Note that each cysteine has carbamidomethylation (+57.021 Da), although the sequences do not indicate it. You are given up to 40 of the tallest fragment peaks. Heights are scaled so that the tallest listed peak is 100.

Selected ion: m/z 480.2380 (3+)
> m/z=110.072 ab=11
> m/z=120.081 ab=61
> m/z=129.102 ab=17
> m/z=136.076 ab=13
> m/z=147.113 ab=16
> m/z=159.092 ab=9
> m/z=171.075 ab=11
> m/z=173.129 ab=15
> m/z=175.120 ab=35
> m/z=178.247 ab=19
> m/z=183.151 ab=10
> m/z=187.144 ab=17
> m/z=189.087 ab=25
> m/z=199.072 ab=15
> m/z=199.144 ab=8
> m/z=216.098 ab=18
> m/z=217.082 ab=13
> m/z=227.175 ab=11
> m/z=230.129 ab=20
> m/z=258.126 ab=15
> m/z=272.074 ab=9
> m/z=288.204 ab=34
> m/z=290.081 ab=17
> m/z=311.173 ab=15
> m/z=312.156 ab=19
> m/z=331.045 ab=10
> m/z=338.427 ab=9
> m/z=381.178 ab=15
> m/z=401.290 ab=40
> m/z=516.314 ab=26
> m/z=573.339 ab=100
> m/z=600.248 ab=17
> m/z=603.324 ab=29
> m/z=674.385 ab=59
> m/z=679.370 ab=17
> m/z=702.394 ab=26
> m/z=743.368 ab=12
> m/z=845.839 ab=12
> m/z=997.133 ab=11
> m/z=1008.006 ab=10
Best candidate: NTICEFTGDILR
Probability: 99%
Lower-ranked matches: -
Modifications: only the fixed ones; Molecular formula: C61H99N17O21S; Calculated monoisotopic mass: 1437.6922 Da; Precursor error: -0.0 ppm; Bonds covered: 7 of 11; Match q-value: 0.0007; Protein's organism: Caenorhabditis elegans; Neutral mass: 1437.692 Da
Annotation: 120.081 is immonium F, 175.120 is y1+, 199.072 is b2-NH3+, 216.098 is b2+, 227.175 is internal IL, 288.204 is y2+, 290.081 is internal CE, 311.173 is b3-H2O+, 312.156 is b3-NH3+, 401.290 is y3+, 516.314 is y4+, 573.339 is y5+, 600.248 is b5-H2O+, 674.385 is y6+

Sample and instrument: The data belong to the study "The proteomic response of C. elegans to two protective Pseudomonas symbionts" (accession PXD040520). The sample derives from Caenorhabditis elegans. The digesting enzyme was trypsin. For these measurements the instrument was Orbitrap Fusion Lumos and fragmentation was done by HCD.